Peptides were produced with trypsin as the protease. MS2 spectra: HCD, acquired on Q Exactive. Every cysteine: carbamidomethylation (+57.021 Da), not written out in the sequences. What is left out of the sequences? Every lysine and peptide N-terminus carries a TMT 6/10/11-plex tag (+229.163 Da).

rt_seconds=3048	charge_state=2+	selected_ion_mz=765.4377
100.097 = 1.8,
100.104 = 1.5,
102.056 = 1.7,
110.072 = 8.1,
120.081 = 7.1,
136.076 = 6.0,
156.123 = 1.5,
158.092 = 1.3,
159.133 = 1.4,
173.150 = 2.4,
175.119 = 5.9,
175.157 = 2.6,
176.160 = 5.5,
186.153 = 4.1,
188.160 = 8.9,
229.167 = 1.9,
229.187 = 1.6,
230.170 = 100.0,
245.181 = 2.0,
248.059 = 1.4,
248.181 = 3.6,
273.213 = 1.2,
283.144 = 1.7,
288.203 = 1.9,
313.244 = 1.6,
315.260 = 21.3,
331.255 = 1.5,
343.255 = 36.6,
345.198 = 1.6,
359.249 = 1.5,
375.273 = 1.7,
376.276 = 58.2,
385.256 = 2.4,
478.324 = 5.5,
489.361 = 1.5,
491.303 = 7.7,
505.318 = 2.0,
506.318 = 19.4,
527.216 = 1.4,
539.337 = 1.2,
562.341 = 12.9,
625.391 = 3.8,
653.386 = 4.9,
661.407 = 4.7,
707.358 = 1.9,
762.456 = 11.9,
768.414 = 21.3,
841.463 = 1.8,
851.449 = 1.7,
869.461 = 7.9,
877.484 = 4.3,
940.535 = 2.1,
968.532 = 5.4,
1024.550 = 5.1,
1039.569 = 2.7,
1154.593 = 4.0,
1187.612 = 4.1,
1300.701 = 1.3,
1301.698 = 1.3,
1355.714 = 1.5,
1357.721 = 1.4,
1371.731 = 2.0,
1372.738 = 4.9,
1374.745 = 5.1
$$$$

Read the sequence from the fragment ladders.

The neutral mass calculated from the precursor m/z 765.4377 and charge 2+ is 1528.861 Da.

The y series goes from the C-terminus, and its starting value is water plus a proton (19.018):
y1 376.276: +357.258 = K(+229.16)
y2 491.303: +115.027 = D
y3 562.341: +71.038 = A
y4 661.407: +99.066 = V
y5 762.456: +101.049 = T
y6 877.484: +115.028 = D
y7 1024.550: +147.066 = F
y8 1187.612: +163.062 = Y
What is left from the last y ion to MH+: 342.26 = L/I with the terminal +229.16

b ladder, starting at 1.007 for a proton, read from the N-terminus:
b1 343.255: +342.248 = L/I with the terminal +229.16
b2 506.318: +163.063 = Y
b3 653.386: +147.068 = F
b4 768.414: +115.028 = D
b5 869.461: +101.047 = T
b6 968.532: +99.071 = V
b7 1039.569: +71.037 = A
b8 1154.593: +115.024 = D
Last b ion to whole peptide (MH+, less water): 357.26 = K(+229.16)

LYFDTVADK matches; calculated mass 1528.854 Da. The masses do not tell L from I, so that choice is not read from the ladders.

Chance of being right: 0.99
Assigned peaks:
* 376.276 = y1
* 491.303 = y2
* 562.341 = y3
* 661.407 = y4
* 762.456 = y5
* 877.484 = y6
* 1024.550 = y7
* 1187.612 = y8
* 343.255 = b1
* 506.318 = b2
* 653.386 = b3
* 768.414 = b4
* 869.461 = b5
* 968.532 = b6
* 1039.569 = b7
* 1154.593 = b8
* 359.249 = y1-NH3
* 851.449 = b5-H2O
* 315.260 = a1
* 478.324 = a2
* 625.391 = a3
* 841.463 = a5
* 940.535 = a6
* 527.216 = int(YFDT)
* 120.081 = immonium F
* 136.076 = immonium Y
* 230.170 = whole tag